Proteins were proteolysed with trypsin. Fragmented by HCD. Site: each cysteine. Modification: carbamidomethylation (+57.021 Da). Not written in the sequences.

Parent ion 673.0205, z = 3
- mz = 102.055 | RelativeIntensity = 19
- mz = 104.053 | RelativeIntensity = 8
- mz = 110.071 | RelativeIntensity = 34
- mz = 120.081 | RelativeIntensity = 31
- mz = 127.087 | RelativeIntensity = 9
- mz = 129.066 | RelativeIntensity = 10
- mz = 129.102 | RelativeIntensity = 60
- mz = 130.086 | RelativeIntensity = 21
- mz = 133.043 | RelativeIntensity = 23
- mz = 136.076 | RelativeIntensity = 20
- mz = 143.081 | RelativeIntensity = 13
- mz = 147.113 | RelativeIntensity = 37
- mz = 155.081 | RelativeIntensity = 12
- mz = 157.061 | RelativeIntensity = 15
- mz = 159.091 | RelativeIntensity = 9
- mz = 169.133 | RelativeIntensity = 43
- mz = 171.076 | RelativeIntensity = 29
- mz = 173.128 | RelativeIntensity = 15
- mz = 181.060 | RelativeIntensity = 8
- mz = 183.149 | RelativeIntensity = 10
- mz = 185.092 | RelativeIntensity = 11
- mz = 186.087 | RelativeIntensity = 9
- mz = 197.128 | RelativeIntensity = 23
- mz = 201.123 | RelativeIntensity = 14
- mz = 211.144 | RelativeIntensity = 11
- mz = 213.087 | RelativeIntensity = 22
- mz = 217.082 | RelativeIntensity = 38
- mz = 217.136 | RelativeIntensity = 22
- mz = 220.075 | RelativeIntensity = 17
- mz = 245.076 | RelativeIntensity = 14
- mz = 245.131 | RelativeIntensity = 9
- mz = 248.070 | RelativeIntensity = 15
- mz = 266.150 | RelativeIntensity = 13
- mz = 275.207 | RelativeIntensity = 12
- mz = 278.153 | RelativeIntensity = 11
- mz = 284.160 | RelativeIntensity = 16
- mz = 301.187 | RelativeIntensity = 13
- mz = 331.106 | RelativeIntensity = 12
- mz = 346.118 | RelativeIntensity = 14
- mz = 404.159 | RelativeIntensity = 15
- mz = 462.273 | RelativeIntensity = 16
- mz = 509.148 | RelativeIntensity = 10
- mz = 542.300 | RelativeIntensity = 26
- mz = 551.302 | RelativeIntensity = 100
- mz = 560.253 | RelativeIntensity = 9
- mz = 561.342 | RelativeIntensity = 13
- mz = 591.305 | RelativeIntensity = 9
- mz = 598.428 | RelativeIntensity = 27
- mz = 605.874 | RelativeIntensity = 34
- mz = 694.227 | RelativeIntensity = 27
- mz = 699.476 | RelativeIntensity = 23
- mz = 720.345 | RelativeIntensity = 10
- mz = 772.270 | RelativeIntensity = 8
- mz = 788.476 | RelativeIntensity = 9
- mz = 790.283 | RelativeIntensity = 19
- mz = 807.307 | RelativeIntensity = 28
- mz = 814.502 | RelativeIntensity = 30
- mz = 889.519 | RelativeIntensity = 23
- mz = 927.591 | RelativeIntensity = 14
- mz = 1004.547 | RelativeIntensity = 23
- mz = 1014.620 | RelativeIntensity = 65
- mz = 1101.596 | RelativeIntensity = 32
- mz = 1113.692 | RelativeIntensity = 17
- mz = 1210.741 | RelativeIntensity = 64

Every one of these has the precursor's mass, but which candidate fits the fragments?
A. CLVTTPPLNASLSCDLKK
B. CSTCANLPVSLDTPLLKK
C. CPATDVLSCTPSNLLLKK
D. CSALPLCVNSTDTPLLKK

B, peptide CSTCANLPVSLDTPLLKK. Compare the matched b and y ions: 2 for A, 14 for B, 2 for C and 6 for D.

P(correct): 99%
Ions assigned:
y9: 1014.620
y11: 1210.741
y1-H2O: 129.102
y1: 147.113
y11 2+: 605.874
y7: 814.502
b7: 807.307
y5: 598.428
b6: 694.227
y6: 699.476
a1: 133.043
y1-NH3: 130.086
b7-NH3: 790.283
a2: 220.075
y10: 1113.692
internal-PVS: 284.160
b2: 248.070
y8: 927.591
internal-CAN: 346.118
internal-PVS-H2O: 266.150
b3-H2O: 331.106
y2: 275.207
b4: 509.148
Apparently also in the isolation window: DEPDTNLVALMK, 2+, precursor 673.34. Ions: b2 245.076, y2 278.153, y4 462.273, y5 561.342, y8 889.519, y9 1004.547, y10 1101.596